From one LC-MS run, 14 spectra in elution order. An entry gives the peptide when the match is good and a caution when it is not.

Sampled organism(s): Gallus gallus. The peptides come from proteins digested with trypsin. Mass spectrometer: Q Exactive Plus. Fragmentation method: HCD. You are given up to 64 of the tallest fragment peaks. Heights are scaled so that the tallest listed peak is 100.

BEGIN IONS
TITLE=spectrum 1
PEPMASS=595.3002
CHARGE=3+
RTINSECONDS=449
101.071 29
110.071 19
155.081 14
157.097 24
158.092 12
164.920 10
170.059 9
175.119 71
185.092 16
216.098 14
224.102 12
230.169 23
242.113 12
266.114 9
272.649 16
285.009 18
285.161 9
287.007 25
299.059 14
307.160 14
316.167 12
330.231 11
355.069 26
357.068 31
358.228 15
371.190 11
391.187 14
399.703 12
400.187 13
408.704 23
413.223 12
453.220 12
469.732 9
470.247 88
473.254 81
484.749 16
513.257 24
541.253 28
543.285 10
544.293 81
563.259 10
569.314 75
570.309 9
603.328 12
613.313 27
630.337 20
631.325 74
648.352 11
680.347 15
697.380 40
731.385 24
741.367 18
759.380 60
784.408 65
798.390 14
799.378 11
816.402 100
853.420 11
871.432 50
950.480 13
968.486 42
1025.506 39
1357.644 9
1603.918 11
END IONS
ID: no peptide assigned
Observed mass: 1782.879 Da

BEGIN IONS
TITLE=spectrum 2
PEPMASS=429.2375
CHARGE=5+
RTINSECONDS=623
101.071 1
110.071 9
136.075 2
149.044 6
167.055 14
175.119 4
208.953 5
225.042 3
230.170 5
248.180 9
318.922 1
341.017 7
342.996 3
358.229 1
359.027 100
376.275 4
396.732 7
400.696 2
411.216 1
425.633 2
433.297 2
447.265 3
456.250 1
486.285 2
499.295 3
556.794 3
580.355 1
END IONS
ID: no confident match
Observed mass: 2141.151 Da

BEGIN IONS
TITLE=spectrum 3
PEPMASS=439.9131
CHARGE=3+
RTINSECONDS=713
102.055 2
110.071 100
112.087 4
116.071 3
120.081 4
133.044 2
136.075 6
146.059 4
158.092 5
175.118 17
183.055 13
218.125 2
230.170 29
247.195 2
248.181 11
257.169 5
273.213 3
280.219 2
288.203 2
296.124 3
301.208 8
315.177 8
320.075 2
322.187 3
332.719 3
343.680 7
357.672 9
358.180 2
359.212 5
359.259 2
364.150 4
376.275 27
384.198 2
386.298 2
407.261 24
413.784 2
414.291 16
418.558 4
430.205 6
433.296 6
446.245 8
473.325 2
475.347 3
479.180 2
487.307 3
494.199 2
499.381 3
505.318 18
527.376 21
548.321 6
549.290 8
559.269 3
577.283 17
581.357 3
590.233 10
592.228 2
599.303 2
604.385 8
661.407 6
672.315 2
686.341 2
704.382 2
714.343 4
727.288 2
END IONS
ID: [+229.1629]-ESMHVEK[+229.1629]
How sure: 0.90
Modifications: a TMT 6/10/11-plex tag on the N-terminus and a TMT 6/10/11-plex tag on K7
Calculated monoisotopic mass: 1316.7164 Da
Error: +0.8 ppm
Bonds covered: 6 of 6
Observed mass: 1316.717 Da
Residues whose order the peaks leave open: none
Matched peaks: 102.055 E immonium; 110.071 H immonium; 230.170 whole tag; 357.672 b(4)++; 359.212 b(1); 376.275 y(1); 446.245 b(2); 487.307 y(2)-H2O; 505.318 y(2); 549.290 a(3); 559.269 b(3)-H2O; 577.283 b(3); 604.385 y(3); 714.343 b(4)

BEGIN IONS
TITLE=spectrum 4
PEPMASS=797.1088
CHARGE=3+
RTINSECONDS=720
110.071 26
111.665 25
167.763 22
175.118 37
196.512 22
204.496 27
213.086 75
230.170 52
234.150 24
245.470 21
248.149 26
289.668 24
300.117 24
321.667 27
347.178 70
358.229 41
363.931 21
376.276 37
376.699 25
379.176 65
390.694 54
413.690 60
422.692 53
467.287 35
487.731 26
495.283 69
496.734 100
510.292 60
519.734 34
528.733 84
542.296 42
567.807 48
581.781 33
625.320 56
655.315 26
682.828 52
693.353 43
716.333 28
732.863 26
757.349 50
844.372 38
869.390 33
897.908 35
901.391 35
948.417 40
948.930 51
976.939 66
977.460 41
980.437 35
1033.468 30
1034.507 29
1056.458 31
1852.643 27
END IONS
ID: no peptide assigned
Observed mass: 2388.305 Da

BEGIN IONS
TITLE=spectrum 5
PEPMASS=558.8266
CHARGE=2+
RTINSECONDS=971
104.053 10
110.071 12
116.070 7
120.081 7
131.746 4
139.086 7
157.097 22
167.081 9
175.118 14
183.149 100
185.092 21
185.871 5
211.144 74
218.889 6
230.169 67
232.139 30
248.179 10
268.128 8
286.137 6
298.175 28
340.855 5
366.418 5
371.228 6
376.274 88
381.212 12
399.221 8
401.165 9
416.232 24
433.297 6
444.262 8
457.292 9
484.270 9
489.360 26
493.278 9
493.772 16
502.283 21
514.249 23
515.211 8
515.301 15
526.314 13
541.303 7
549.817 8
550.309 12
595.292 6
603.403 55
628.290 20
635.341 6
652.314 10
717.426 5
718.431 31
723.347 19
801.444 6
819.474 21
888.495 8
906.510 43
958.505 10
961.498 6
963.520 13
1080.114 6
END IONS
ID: [+42.0106]-VVGESGLGK[+229.1629]
How sure: 0.40
Observed mass: 1115.639 Da
Matched peaks: 230.169 whole tag; 268.128 internal VGE-H2O; 286.137 internal VGE; 298.175 b(3); 376.274 y(1); 433.297 y(2); 514.249 b(5); 549.817 prec-H2O++; 550.309 prec-NH3++; 603.403 y(4); 819.474 y(6)

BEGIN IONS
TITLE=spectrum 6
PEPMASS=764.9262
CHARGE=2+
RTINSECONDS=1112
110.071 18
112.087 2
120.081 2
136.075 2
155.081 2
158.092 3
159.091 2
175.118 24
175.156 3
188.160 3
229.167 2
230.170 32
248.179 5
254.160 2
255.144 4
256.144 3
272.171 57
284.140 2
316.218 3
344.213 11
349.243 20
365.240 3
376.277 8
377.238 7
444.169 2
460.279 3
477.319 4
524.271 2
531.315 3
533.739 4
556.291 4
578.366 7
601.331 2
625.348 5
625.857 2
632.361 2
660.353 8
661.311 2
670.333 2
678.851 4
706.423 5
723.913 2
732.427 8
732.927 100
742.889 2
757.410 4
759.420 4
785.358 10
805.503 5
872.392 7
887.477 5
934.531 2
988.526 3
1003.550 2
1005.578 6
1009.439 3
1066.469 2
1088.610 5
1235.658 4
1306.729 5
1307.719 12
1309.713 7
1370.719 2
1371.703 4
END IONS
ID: [+229.1629]-FM[+15.9949]AEVQTTK[+229.1629]
How sure: 0.90
Modifications: a TMT 6/10/11-plex tag on the N-terminus, oxidation on M2 and a TMT 6/10/11-plex tag on K9
Calculated monoisotopic mass: 1527.8373 Da
Error: +0.4 ppm
Bonds covered: 8 of 8
Observed mass: 1527.838 Da
Residues whose order the peaks leave open: none
Matched peaks: 120.081 F immonium; 230.170 whole tag; 349.243 a(1); 376.277 y(1); 377.238 b(1); 477.319 y(2); 524.271 b(2); 578.366 y(3); 660.353 b(4)-CH4SO; 706.423 y(4); 732.927 prec-CH4SO++; 759.420 b(5)-CH4SO; 805.503 y(5); 887.477 b(6)-CH4SO; 934.531 y(6); 988.526 y(7)-NH3; 1005.578 y(7); 1088.610 y(8)-CH4SO

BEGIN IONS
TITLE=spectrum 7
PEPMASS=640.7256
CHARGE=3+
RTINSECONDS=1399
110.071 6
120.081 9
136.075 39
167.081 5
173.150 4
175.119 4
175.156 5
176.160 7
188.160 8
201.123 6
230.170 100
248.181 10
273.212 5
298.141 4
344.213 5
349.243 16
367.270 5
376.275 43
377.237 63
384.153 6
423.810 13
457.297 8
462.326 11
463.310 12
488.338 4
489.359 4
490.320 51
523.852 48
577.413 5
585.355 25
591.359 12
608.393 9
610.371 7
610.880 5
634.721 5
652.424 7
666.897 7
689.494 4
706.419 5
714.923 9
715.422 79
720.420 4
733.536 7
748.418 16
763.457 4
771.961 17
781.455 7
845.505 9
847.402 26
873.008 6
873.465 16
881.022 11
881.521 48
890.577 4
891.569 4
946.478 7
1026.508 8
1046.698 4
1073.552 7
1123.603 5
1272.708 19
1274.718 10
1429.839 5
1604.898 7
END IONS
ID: not identified
Observed mass: 1919.155 Da

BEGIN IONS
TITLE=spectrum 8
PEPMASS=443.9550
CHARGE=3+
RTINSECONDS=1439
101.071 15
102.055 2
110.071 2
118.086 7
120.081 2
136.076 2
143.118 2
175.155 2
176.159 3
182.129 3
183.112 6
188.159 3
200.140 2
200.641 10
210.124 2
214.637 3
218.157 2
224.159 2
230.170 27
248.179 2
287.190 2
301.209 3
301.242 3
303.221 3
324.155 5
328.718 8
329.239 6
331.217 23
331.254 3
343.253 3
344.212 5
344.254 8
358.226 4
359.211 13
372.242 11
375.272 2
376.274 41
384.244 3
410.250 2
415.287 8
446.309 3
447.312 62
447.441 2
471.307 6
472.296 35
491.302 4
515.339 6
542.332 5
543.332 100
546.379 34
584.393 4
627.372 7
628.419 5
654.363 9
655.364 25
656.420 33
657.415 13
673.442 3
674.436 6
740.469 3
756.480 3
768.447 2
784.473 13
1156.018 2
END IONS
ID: [+229.1629]-ELAIQVAK[+229.1629]
How sure: 0.99
Modifications: a TMT 6/10/11-plex tag on the N-terminus and a TMT 6/10/11-plex tag on K8
Calculated monoisotopic mass: 1328.8433 Da
Error: -0.1 ppm
Bonds covered: 7 of 7
Observed mass: 1328.843 Da
Residues whose order the peaks leave open: none
Matched peaks: 101.071 Q immonium; 102.055 E immonium; 224.159 y(2)++; 230.170 whole tag; 331.217 a(1); 359.211 b(1); 376.274 y(1); 447.312 y(2); 472.296 b(2); 515.339 a(3); 543.332 b(3); 546.379 y(3); 628.419 a(4); 656.420 b(4); 657.415 y(4)-NH3; 674.436 y(4); 756.480 a(5); 784.473 b(5)

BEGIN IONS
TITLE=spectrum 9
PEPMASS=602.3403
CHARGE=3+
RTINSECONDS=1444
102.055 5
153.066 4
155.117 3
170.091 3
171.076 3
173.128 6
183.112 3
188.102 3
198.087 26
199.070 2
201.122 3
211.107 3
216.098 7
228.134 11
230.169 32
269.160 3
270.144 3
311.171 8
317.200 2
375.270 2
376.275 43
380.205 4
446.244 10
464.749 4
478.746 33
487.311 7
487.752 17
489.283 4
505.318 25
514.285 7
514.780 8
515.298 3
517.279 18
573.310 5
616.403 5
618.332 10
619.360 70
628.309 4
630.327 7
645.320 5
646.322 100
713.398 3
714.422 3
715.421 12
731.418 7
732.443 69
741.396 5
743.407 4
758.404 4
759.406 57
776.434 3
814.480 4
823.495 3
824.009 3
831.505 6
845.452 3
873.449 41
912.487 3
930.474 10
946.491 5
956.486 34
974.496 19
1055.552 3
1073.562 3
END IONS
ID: [+229.1629]-SEAELNTVLNEK[+229.1629]
How sure: 0.99
Modifications: a TMT 6/10/11-plex tag on the N-terminus and a TMT 6/10/11-plex tag on K12
Calculated monoisotopic mass: 1803.9984 Da
Error: +0.4 ppm
Bonds covered: 11 of 11
Observed mass: 1803.999 Da
Residues whose order the peaks leave open: none
Matched peaks: 102.055 E immonium; 173.128 internal TV-CO; 183.112 internal TV-H2O; 188.102 internal NT-CO; 198.087 internal NT-H2O; 201.122 internal TV; 216.098 internal NT; 228.134 internal LN; 230.169 whole tag; 317.200 b(1); 376.275 y(1); 446.244 b(2); 487.311 y(2)-H2O; 489.283 a(3); 505.318 y(2); 517.279 b(3); 618.332 a(4); 619.360 y(3); 628.309 b(4)-H2O; 646.322 b(4); 715.421 y(4)-NH3; 732.443 y(4); 741.396 b(5)-H2O; 759.406 b(5); 814.480 y(5)-NH3; 831.505 y(5); 845.452 a(6); 873.449 b(6); 956.486 b(7)-H2O; 974.496 b(7); 1055.552 b(8)-H2O; 1073.562 b(8)

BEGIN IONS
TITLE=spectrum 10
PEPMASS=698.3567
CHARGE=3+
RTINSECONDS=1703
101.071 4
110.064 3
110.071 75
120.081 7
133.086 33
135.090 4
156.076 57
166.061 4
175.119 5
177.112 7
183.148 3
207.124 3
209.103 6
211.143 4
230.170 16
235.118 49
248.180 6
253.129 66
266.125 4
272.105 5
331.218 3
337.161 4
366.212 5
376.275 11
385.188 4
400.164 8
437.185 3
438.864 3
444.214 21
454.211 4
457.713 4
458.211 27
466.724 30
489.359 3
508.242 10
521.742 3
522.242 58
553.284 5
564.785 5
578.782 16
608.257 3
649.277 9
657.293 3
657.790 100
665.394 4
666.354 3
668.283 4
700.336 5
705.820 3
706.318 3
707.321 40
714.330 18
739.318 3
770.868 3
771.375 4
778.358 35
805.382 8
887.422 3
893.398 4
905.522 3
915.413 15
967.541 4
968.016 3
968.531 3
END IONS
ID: unidentified
Observed mass: 2092.048 Da

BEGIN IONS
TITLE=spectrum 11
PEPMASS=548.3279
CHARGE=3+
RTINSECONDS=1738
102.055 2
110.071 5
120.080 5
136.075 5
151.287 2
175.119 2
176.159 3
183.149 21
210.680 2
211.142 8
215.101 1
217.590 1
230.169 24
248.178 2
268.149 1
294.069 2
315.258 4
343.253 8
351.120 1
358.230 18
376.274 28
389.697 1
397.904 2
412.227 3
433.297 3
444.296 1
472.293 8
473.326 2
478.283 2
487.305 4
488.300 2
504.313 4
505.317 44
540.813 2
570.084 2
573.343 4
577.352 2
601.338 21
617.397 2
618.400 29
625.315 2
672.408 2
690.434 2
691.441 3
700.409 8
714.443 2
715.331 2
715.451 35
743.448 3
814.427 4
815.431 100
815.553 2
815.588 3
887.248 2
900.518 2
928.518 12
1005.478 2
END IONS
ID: [+229.1629]-IEEVDLPLEK[+229.1629]
How sure: 0.99
Modifications: a TMT 6/10/11-plex tag on the N-terminus and a TMT 6/10/11-plex tag on K10
Calculated monoisotopic mass: 1641.9595 Da
Error: +1.5 ppm
Bonds covered: 9 of 9
Observed mass: 1641.962 Da
Residues whose order the peaks leave open: none
Matched peaks: 102.055 E immonium; 183.149 internal LP-CO; 211.142 internal LP; 215.101 internal VD; 230.169 whole tag; 315.258 a(1); 343.253 b(1); 358.230 y(4)++; 376.274 y(1); 444.296 a(2); 472.293 b(2); 487.305 y(2)-H2O; 505.317 y(2); 573.343 a(3); 601.338 b(3); 618.400 y(3); 672.408 a(4); 700.409 b(4); 715.451 y(4); 815.431 b(5); 900.518 a(6); 928.518 b(6)

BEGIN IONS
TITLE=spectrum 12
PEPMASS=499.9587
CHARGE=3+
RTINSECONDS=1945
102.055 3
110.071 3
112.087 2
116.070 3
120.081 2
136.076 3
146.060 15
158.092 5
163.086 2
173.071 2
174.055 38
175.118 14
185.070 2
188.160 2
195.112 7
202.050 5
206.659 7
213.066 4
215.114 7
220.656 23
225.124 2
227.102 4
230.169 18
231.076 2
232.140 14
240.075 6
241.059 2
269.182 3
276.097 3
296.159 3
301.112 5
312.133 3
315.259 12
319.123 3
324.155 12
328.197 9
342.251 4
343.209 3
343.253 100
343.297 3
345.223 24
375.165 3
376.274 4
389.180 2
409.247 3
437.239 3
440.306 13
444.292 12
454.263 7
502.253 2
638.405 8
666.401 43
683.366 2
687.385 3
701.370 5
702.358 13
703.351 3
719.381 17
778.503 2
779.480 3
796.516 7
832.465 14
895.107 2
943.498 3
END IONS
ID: not identified
Observed mass: 1496.854 Da

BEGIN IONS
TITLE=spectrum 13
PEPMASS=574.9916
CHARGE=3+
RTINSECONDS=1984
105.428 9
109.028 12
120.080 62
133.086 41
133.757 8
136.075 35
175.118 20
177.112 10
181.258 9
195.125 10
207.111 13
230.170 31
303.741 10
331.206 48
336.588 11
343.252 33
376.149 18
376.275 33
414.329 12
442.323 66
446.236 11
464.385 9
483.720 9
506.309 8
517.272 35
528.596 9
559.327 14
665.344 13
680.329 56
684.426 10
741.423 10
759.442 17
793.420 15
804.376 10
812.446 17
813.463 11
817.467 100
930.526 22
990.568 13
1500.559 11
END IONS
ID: [+229.1629]-LVPYDLLYADGVR
How sure: 0.99
Modifications: a TMT 6/10/11-plex tag on the N-terminus
Calculated monoisotopic mass: 1721.9555 Da
Error: -1.5 ppm
Bonds covered: 9 of 12
Observed mass: 1721.953 Da
Residues whose order the peaks leave open: P3-D5, G11-V12
Matched peaks: 136.075 Y immonium; 175.118 y(1); 230.170 whole tag; 331.206 y(3); 343.252 b(1); 376.149 internal PYD; 414.329 a(2); 442.323 b(2); 446.236 y(4); 517.272 y(5); 680.329 y(6); 684.426 b(4)-H2O; 793.420 y(7); 817.467 b(5)

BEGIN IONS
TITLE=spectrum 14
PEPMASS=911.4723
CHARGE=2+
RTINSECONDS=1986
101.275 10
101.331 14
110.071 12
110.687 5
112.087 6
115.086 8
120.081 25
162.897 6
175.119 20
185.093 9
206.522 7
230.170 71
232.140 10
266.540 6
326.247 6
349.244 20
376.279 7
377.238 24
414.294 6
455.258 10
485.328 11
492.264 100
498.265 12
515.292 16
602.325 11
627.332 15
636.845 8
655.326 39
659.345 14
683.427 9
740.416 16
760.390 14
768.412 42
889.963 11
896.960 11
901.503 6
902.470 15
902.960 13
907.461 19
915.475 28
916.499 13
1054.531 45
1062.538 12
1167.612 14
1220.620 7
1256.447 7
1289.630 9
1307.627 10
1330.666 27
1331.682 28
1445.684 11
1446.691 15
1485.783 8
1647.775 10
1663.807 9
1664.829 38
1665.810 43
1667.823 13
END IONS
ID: [+229.1629]-FDYIFFTGSPSVGR
How sure: 0.99
Modifications: a TMT 6/10/11-plex tag on the N-terminus
Calculated monoisotopic mass: 1820.9300 Da
Error: +0.0 ppm
Bonds covered: 11 of 13
Observed mass: 1820.930 Da
Residues whose order the peaks leave open: P10-V12
Matched peaks: 112.087 R-NH3 immonium; 120.081 F immonium; 175.119 y(1); 185.093 internal SP; 230.170 whole tag; 232.140 y(2); 349.244 a(1); 377.238 b(1); 492.264 b(2); 498.265 y(5)-NH3; 515.292 y(5); 602.325 y(6); 627.332 a(3); 655.326 b(3); 659.345 y(7); 740.416 a(4); 760.390 y(8); 768.412 b(4); 902.470 prec-H2O++; 902.960 prec-NH3++; 907.461 y(9); 915.475 b(5); 1054.531 y(10); 1062.538 b(6); 1167.612 y(11); 1220.620 b(8); 1289.630 b(9)-H2O; 1330.666 y(12); 1445.684 y(13); 1446.691 y(13) isotope